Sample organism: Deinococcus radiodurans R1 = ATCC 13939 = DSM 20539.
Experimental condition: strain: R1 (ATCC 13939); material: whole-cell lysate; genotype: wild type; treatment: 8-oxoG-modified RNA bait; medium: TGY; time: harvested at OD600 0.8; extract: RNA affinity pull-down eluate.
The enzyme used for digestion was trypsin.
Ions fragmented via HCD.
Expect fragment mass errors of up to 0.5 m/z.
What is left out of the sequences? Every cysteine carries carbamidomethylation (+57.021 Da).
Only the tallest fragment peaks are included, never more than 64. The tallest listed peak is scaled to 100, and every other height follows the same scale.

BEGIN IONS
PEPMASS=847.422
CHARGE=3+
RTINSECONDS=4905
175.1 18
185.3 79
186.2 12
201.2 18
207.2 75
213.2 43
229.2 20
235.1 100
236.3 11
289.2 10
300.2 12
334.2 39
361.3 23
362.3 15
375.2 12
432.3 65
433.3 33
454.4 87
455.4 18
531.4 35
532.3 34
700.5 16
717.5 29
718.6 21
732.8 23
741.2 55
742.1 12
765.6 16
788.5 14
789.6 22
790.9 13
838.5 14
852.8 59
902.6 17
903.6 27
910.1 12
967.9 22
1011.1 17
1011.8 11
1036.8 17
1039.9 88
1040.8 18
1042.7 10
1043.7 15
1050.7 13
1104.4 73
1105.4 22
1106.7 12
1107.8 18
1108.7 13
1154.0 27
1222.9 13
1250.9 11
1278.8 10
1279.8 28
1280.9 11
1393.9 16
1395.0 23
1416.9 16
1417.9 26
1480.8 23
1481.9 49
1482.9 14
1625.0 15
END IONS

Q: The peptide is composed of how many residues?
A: Length: 24 residues.

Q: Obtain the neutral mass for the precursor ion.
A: 2539.244 Da = 3 × (m/z − 1.00728).

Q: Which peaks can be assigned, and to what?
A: a2 207.2; b2 235.1; b3 334.2; y4 454.4; y4 13C 455.4; y13 2+ 732.8; y7 765.6; y16 2+ 852.8; y17 2+ 910.1; y18 2+ 967.9; y19 2+ 1011.1; y9 1036.8; y20 2+ 1039.9; y21 2+ 1104.4; y22 2+ 1154.0; y12 1393.9

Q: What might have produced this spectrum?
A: AYVEGSDDPAAALEDRDTPLPPLK
ID confidence: 0.99
Close rivals: none found

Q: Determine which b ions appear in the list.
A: b2 and b3.

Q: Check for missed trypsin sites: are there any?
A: The count is 1, after R16.